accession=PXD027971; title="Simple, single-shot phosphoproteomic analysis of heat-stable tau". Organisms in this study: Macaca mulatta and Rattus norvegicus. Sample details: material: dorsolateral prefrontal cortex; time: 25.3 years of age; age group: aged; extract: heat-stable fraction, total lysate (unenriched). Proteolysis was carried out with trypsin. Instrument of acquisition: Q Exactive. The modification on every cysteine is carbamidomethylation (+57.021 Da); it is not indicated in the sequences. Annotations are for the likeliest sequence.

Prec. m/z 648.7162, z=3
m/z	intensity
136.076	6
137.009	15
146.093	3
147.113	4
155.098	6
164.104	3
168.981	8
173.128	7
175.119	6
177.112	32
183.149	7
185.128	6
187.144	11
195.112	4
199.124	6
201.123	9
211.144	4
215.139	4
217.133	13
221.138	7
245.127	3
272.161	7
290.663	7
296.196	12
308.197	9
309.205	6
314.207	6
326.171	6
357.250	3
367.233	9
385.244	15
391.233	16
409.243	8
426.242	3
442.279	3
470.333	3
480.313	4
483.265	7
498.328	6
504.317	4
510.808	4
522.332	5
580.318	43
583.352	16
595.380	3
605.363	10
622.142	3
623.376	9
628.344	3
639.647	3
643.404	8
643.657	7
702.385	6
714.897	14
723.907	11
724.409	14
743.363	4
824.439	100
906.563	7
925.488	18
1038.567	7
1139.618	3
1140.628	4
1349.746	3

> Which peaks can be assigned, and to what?
y1 +R 175.119; y4 +PGP 426.242; y5 +G 483.265; y6 +P 580.318; y6^2 290.663; y8 +PF 824.439; y9 +T 925.488; y10 +L 1038.567; y11 +T 1139.618; y13 +PL 1349.746; y14^2 +P 723.907; b2 +LS 201.123; b3 +L 314.207; b4 +A 385.244; b5 +L 498.328; b6 +P 595.380; b9 +PLT 906.563; y14-H2O^2 714.897; b3-H2O 296.196; b4-H2O 367.233; b5-H2O 480.313; a2 173.128; a4 357.250; a5 470.333; internal-LP-CO 183.149; internal-LA 185.128; internal-LT-CO 187.144; internal-PP 195.112; internal-LP 211.144; internal-LT 215.139; internal-PF-CO 217.133; internal-PF 245.127; internal-SLA 272.161; internal-LPP 308.197; internal-PPLT 409.243; internal-PPLTLT 623.376; y14^2 isotope 724.409; y11 isotope 1140.628

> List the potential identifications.
1. LSLALPPLTLTPFPGPGPR: 0.99

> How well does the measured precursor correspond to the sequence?
Calc. m/z 648.7154, error +1.2 ppm.